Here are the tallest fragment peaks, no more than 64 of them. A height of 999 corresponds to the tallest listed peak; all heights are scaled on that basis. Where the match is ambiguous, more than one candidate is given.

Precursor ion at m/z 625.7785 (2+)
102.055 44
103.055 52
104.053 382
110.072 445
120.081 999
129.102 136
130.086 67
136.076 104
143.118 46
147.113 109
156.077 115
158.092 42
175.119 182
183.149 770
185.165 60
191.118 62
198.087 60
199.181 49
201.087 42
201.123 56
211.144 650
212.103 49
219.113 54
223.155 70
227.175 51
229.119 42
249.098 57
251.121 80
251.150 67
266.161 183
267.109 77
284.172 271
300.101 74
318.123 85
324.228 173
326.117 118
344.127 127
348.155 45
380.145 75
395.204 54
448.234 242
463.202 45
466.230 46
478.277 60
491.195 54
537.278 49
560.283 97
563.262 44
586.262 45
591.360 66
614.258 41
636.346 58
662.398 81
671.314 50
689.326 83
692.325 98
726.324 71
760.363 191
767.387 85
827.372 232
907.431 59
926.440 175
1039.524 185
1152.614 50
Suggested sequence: [Gln->pyro-Glu]-QTMFAEFEHK
Assignment confidence: 99%
Modifications: cyclisation to pyroglutamate on the N-terminus; Calculated mass: 1249.5438 Da; Error: -1.0 ppm; Source protein: Oligopeptidase F (SAV1000, A0A0H3JQU5); Protein's organism: Staphylococcus aureus; Neutral mass: 1249.542 Da
Fragment assignments: {"102.055": "imm(E)", "104.053": "imm(M)", "110.072": "imm(H)", "120.081": "imm(F)", "129.102": "y1-H2O", "130.086": "y1-NH3", "147.113": "y1", "266.161": "y2-H2O", "284.172": "y2", "326.117": "b3-H2O", "344.127": "b3", "348.155": "int(FAE)", "395.204": "y3-H2O", "463.202": "a4", "491.195": "b4", "560.283": "y4", "671.314": "y5-H2O", "689.326": "y5", "760.363": "y6", "907.431": "y7"}
Apparently also in the isolation window: HILNLAIGGTAVGTGINAHPEFGDK (4+, m/z 626.33): b2 251.150, y4 466.230, b4 478.277, b5 591.360, b6 662.398, y6 692.325

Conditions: Biological source: Staphylococcus aureus. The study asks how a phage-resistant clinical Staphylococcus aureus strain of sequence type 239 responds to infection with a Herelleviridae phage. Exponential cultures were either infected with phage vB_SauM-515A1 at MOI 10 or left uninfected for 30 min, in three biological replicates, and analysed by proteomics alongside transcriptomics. The sample: strain: SA191REV (sequence type 239); material: cells; medium: LB. enzyme=trypsin. The instrument in this experiment was Q Exactive HF.